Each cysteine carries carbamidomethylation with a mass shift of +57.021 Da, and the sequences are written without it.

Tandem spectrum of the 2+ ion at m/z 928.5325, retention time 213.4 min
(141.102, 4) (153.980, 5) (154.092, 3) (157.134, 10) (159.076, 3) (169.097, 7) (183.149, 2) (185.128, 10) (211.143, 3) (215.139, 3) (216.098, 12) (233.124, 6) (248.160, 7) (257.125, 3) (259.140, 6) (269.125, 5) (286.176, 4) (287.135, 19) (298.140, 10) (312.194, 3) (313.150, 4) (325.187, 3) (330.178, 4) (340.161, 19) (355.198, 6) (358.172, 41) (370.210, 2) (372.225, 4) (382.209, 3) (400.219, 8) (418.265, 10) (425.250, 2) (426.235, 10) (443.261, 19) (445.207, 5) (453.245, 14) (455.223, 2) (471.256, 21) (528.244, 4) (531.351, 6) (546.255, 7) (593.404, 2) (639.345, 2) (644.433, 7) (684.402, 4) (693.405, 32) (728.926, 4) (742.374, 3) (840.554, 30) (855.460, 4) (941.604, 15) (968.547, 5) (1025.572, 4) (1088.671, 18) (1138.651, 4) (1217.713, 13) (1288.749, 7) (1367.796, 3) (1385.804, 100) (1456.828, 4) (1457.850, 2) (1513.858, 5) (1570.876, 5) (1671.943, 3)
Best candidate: AITGGAPAEFTPVLLGITK
Certainty: 0.99
PTMs: none; Molecular formula: C86H142N20O25; Bonds covered: 14 of 18; Observed mass: 1855.050 Da; Termini: one end was not made by the enzyme; Residues whose order the peaks leave open: A1-I2, P12-V13, G16-I17, T18-K19
Identified fragments: 1385.804 is y(13) | 693.405 is y(13)^2+ | 840.554 is y(8) | 471.256 is b(6) | 287.135 is int(TGGA) | 443.261 is a(6) | 1088.671 is y(10) | 941.604 is y(9) | 453.245 is b(6)-18 | 1217.713 is y(11) | 216.098 is int(TGG) | 418.265 is y(4) | 298.140 is int(PAE) | 157.134 is a(2) | 185.128 is b(2) | 400.219 is b(5) | 546.255 is int(PAEFT) | 248.160 is y(2) | 169.097 is int(AP) | 1288.749 is y(12) | 644.433 is y(6) | 531.351 is y(5) | 445.207 is int(PAEF) | 1570.876 is y(16) | 1513.858 is y(15) | 1456.828 is y(14) | 728.926 is y(14)^2+ | 684.402 is y(13)-18^2+ | 286.176 is b(3) | 372.225 is a(5) | 141.102 is int(AP-28) | 1367.796 is y(13)-18 | 325.187 is b(4)-18 | 215.139 is int(IT) | 159.076 is int(TG) | 1671.943 is y(17) | 382.209 is b(5)-18 | 639.345 is b(8) | 593.404 is int(PVLLGI)

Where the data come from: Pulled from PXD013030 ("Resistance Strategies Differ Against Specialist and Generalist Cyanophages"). Experimental condition: organism: Synechococcus; treatment: cyanophage infection. Peptides were generated by digestion with trypsin. Setup: Q Exactive, HCD.